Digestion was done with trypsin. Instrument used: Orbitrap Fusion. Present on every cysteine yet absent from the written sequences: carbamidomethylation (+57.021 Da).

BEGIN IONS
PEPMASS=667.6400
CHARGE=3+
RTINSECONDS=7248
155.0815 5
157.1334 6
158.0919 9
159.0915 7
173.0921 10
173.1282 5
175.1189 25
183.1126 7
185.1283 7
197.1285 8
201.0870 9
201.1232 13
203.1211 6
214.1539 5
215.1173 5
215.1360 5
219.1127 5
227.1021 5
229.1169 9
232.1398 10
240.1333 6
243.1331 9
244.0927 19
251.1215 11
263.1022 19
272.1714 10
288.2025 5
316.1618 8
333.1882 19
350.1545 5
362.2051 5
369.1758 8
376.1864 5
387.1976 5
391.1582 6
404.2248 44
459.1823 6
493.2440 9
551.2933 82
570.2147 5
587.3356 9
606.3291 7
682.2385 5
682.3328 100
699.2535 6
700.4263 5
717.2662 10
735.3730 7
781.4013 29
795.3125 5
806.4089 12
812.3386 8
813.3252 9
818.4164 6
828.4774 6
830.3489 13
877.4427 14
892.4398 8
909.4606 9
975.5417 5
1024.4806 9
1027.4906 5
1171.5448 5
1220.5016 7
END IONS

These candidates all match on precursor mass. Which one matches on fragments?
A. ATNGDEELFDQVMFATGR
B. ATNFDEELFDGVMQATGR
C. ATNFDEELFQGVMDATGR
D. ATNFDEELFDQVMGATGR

ATNGDEELFDQVMFATGR, candidate A. Matches (b and y ions) = 15 for A, 5 for B, 5 for C and 5 for D.

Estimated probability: 99%
Assignments:
mz,ion
682.3328,y6
551.2933,y5
404.2248,y4
781.4013,y7
175.1189,y1
263.1022,internal FD
333.1882,y3
244.0927,internal DQ
830.3489,b8
173.0921,b2
717.2662,b7
232.1398,y2
158.0919,y1-NH3
909.4606,y8
243.1331,internal EL
1024.4806,y9
813.3252,b8-NH3
316.1618,y3-NH3
892.4398,y8-NH3
812.3386,b8-H2O
1220.5016,b11
391.1582,internal FDQ
699.2535,b7-H2O
459.1823,b5
219.1127,internal FA
387.1976,y4-NH3
155.0815,b2-H2O
350.1545,internal MFA
570.2147,b6-H2O
1171.5448,y10
376.1864,internal LFD